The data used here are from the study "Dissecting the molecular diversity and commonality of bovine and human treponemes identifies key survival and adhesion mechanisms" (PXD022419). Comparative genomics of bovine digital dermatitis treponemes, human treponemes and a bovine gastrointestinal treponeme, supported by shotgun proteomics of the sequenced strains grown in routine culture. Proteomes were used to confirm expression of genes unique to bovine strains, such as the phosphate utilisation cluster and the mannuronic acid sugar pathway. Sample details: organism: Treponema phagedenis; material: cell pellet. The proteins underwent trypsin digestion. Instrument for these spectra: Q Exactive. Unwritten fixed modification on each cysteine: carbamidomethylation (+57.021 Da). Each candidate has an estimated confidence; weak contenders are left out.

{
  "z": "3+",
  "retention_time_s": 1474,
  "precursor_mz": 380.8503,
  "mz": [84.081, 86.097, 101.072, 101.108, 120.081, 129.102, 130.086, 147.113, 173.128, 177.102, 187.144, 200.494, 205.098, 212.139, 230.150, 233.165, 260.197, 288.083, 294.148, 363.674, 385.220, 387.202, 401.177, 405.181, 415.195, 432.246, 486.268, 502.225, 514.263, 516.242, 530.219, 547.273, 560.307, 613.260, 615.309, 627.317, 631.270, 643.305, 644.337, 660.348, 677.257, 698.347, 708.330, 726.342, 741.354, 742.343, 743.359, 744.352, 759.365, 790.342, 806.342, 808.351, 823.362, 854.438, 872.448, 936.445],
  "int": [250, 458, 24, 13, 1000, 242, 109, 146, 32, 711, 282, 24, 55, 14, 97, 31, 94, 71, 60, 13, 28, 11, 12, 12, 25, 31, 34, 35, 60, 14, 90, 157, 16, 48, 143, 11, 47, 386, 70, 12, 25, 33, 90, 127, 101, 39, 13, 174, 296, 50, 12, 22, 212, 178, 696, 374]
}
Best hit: GFIDREEM(+15.99)K 99%
Modifications: oxidation on M8; Monoisotopic mass: 1139.5281 Da; Precursor error: +0.8 ppm; Intensity explained: 69%; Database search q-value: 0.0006
What each peak is:
84.081,K-NH3 immonium
86.097,L/I immonium
101.108,K immonium
120.081,F immonium
129.102,y1-H2O
130.086,y1-NH3
147.113,y1
177.102,a2
205.098,b2
230.150,y2-CH4SO
294.148,y2
385.220,IDR internal
401.177,DRE internal
405.181,y3-H2O
415.195,b4-H2O
514.263,IDRE internal
530.219,DREE internal
644.337,y5-CH4SO
708.330,y5
759.365,y6-CH4SO
806.342,y6-NH3
823.362,y6
872.448,y7-CH4SO
936.445,y7